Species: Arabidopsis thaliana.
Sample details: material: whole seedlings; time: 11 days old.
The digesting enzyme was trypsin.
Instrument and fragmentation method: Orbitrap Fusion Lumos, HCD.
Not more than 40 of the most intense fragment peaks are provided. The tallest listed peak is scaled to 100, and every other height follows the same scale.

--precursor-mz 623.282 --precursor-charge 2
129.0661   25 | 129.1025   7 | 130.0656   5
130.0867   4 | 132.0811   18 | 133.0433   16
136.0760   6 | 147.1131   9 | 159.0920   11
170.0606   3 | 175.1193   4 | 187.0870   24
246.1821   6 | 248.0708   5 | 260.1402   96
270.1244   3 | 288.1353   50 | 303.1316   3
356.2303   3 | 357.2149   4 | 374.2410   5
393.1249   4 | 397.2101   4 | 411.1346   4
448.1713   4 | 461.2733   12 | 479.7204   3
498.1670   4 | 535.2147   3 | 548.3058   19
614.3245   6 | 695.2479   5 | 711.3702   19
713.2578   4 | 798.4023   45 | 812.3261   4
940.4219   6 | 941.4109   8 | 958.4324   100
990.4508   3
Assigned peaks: 958.4324 -> y8; 260.1402 -> a2; 288.1353 -> b2; 798.4023 -> y7; 711.3702 -> y6; 548.3058 -> y5; 133.0433 -> immonium C(cam); 461.2733 -> y4; 159.0920 -> immonium W; 147.1131 -> y1; 941.4109 -> y8-NH3; 129.1025 -> y1-H2O; 136.0760 -> immonium Y; 940.4219 -> y8-H2O; 246.1821 -> y2; 374.2410 -> y3; 248.0708 -> internal C(+57.02)S; 411.1346 -> internal C(+57.02)SY; 448.1713 -> b3; 393.1249 -> internal C(+57.02)SY-H2O; 357.2149 -> y3-NH3; 130.0867 -> y1-NH3; 498.1670 -> internal C(+57.02)SYS; 270.1244 -> b2-H2O; 303.1316 -> internal SSQ; 356.2303 -> y3-H2O; 479.7204 -> y8²⁺
Possible peptides:
1) TWC(+57.02)SYSSQVK (0.99)
Mods: carbamidomethylation on C3; Cleavages seen: 8 of 9; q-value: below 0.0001; Measured neutral mass: 1244.549 Da